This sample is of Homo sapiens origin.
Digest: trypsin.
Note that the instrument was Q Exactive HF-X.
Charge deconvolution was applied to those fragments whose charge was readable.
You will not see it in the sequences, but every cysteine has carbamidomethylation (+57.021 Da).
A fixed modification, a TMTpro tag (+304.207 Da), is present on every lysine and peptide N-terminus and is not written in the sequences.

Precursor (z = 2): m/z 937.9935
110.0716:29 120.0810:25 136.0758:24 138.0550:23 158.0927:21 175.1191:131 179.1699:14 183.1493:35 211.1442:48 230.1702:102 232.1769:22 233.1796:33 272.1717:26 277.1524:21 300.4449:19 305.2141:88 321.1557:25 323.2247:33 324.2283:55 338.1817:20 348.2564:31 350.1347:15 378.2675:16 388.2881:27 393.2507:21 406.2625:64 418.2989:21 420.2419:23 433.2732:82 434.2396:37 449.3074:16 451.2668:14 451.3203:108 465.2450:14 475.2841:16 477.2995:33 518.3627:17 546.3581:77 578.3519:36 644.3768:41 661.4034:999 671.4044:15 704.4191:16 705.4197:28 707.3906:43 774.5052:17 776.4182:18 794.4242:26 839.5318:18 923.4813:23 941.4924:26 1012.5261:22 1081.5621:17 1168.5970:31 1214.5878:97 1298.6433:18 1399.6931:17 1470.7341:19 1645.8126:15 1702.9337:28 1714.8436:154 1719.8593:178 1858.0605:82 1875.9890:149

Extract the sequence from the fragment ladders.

Precursor record: m/z 937.9935 | charge 2+ | neutral mass 1873.972 Da.

Starting from water plus a proton (19.018), the y series reads from the C-terminus:
y1 175.1191: +156.1013 = R
y2 338.1817: +163.0626 = Y
y3 451.2668: +113.0851 = L/I
y5 661.4034: +210.1366 = a gap that fits L/I + P (order open)
y? 1081.5621: +420.1587 = a gap, left open
y? 1168.5970: +87.0349 = S
From the last y ion to the whole peptide (MH+): 706.38 = a gap, left open

We read the b series from the N-terminus, starting from a proton (1.007):
b1 406.2625: +405.2552 = T with the terminal +304.21
b2 477.2995: +71.0370 = A
b3 578.3519: +101.0524 = T
b4 707.3906: +129.0387 = E
b5 794.4242: +87.0336 = S
b6 941.4924: +147.0682 = F
b7 1012.5261: +71.0337 = A
b9 1214.5878: +202.0617 = a gap that fits A + M, or D + S (order open)

What the steps support is TATESFA[gap 202.0617][gap 210.1366]LYR; they leave the rest open. Read L as L or I.

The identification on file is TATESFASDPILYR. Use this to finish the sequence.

SD weighs 202.059, for the gap of 202.0617.
PI weighs 210.137, for the gap of 210.1366.
Peptide mass: 1873.975 Da (calculated).

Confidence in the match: 99%
Annotation: immonium F (120.0810) | immonium Y (136.0758) | y1-NH3 (158.0927) | y1 (175.1191) | PI-CO internal (183.1493) | PI internal (211.1442) | LY internal (277.1524) | whole tag (305.2141) | y2-NH3 (321.1557) | PIL internal (324.2283) | y2 (338.1817) | a1 (378.2675) | b1 (406.2625) | y3-NH3 (434.2396) | a2 (449.3074) | y3 (451.2668) | b2 (477.2995) | b3 (578.3519) | y5-NH3 (644.3768) | y5 (661.4034) | b4 (707.3906) | b5 (794.4242) | b6-H2O (923.4813) | b6 (941.4924) | b7 (1012.5261) | y9 (1081.5621) | y10 (1168.5970) | b9 (1214.5878)